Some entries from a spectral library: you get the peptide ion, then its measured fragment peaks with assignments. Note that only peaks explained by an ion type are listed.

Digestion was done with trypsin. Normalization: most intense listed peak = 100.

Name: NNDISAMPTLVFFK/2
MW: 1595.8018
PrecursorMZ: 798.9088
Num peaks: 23
104.052 2 imm(M)
120.081 24 imm(F)
129.101 12 y1-H2O
147.113 13 y1
181.096 4 PT-H2O internal
199.108 5 PT internal
212.069 32 b2-NH3
229.094 81 b2
294.181 24 y2
312.194 13 PTL internal
327.094 32 b3-NH3
344.120 100 b3
429.208 9 a4
441.250 35 y3
457.205 8 b4
540.318 26 y4
653.398 11 y5
851.503 96 y7
982.544 35 y8
1053.580 30 y9
1140.611 96 y10
1253.699 20 y11
1368.728 12 y12
Confidence in the match: high

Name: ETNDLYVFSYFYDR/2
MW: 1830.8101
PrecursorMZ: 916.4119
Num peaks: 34
102.055 4 a1
120.080 13 imm(F)
136.075 18 imm(Y)
175.119 28 y1
216.099 3 TN internal
251.102 2 SY internal
263.139 2 YV internal
273.118 2 y2-NH3
277.154 2 LY internal
279.097 1 YD internal
290.145 4 y2
311.139 2 YF internal
327.130 10 b3-H2O
331.125 9 TND internal
343.162 9 NDL internal
392.181 3 DLY internal
436.184 3 y3-NH3
442.158 44 b4-H2O
453.208 6 y3
506.228 3 NDLY internal
545.257 7 a5
555.240 13 b5-H2O
573.250 6 b5
583.257 4 y4-NH3
600.278 10 y4
718.303 4 b6-H2O
763.338 14 y5
850.373 33 y6
997.441 89 y7
1096.509 86 y8
1259.573 100 y9
1372.659 19 y10
1487.691 9 y11
1601.726 5 y12
Confidence in the match: high

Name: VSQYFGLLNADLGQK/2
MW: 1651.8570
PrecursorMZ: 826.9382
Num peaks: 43
101.071 36 imm(Q)
120.081 6 imm(F)
136.076 10 imm(Y)
147.111 6 y1
187.108 5 b2
216.098 12 SQ internal
258.145 2 y2-NH3
264.134 8 QY-CO internal
275.172 2 y2
283.146 4 YF-CO internal
292.130 5 QY internal
297.156 24 b3-H2O
301.115 1 NAD internal
311.139 6 YF internal
315.166 15 b3
318.180 2 FGL internal
332.191 14 y3
361.148 4 SQY-H2O internal
368.160 3 YFG internal
379.162 9 SQY internal
439.195 2 QYF internal
445.278 19 y4
450.236 7 a4
478.223 11 b4
526.232 4 SQYF internal
560.304 12 y5
625.300 4 b5
631.340 13 y6
664.307 2 b6-H2O
682.318 2 b6
745.386 42 y7
777.397 4 y14++
841.444 3 y8-NH3
858.469 50 y8
971.552 18 y9
1011.544 6 y10-NH3
1028.573 100 y10
1158.617 5 y11-NH3
1175.644 84 y11
1320.680 3 y12-H2O
1338.705 40 y12
1448.752 16 y13-H2O
1449.735 3 y13-NH3
Confidence in the match: high

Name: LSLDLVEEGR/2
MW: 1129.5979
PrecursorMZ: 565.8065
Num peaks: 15
173.129 43 a2
201.124 46 b2
232.141 13 y2
296.197 8 b3-H2O
342.201 6 LDL internal
361.183 14 y3
409.202 16 y7++
411.222 11 b4-H2O
429.234 23 b4
457.229 11 DLVE internal
589.293 61 y5
702.378 64 y6
817.405 100 y7
930.489 58 y8
1017.521 65 y9
Confidence in the match: high

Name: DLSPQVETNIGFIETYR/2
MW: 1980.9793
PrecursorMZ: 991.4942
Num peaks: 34
101.070 10 imm(Q)
120.081 15 imm(F)
198.126 8 PQ-CO internal
201.124 18 a2
226.119 58 PQ internal
229.121 18 b2
295.142 5 SPQ-H2O internal
313.150 6 SPQ internal
316.151 6 b3
325.188 24 PQV internal
338.184 4 y2
412.218 7 SPQV internal
439.229 12 y3
454.229 15 PQVE internal
541.261 11 b5
568.272 16 y4
622.314 4 b6-H2O
640.327 9 b6
669.318 9 PQVETN internal
681.357 17 y5
828.420 12 y6
852.408 6 b8-H2O
868.417 9 y7-NH3
877.434 8 y15++
885.448 89 y7
998.533 25 y8
1112.576 35 y9
1213.621 58 y10
1324.648 13 y11-H2O
1342.663 100 y11
1441.732 62 y12
1569.796 9 y13
1648.823 18 y14-H2O
1666.847 60 y14
Confidence in the match: high